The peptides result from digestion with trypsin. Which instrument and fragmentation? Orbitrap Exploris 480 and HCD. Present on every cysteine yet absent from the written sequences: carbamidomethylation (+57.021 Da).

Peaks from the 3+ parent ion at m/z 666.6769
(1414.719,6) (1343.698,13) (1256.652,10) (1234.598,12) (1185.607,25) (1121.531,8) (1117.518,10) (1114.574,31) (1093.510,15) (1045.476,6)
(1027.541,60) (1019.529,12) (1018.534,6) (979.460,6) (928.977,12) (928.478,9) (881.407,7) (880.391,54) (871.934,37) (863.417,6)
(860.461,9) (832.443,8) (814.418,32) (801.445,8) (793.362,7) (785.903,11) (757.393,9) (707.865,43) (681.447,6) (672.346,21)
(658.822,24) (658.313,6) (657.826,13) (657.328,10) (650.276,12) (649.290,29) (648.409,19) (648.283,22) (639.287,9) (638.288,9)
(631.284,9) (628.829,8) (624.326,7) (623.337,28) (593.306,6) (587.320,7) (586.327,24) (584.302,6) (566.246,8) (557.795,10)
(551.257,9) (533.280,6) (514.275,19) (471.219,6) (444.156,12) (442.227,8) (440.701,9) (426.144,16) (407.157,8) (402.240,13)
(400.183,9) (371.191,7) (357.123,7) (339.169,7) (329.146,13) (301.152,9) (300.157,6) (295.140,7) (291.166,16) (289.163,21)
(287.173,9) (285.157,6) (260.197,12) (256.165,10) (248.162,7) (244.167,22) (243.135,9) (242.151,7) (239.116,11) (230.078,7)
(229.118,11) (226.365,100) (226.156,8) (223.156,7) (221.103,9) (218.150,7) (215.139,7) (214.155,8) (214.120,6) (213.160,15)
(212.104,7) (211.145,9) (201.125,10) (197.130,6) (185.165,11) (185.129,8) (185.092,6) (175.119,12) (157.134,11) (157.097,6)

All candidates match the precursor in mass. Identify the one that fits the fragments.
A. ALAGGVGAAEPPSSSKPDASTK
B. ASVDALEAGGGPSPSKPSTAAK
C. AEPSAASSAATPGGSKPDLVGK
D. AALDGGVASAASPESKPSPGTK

Choose D, AALDGGVASAASPESKPSPGTK.

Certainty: confident, 99%
Peak assignments:
m/z 214.120: internal GGV
m/z 230.078: internal DGG
m/z 248.162: y2
m/z 256.165: b3
m/z 285.157: internal GGVA
m/z 287.173: y3-18
m/z 300.157: internal ALD
m/z 301.152: internal ASAA
m/z 329.146: internal DGGV
m/z 339.169: internal PSPG
m/z 371.191: b4
m/z 402.240: y4
m/z 442.227: internal PESK
m/z 514.275: y10^2+
m/z 557.795: y11^2+
m/z 584.302: b7
m/z 586.327: y6
m/z 593.306: y12^2+
m/z 628.829: y13^2+
m/z 672.346: y14^2+
m/z 707.865: y15^2+
m/z 757.393: y16^2+
m/z 785.903: y17^2+
m/z 801.445: y8
m/z 814.418: y18^2+
m/z 863.417: y19-17^2+
m/z 871.934: y19^2+
m/z 928.478: y20^2+
m/z 928.977: y20^2+ M+1
m/z 1027.541: y10
m/z 1114.574: y11
m/z 1185.607: y12
m/z 1256.652: y13
m/z 1343.698: y14
m/z 1414.719: y15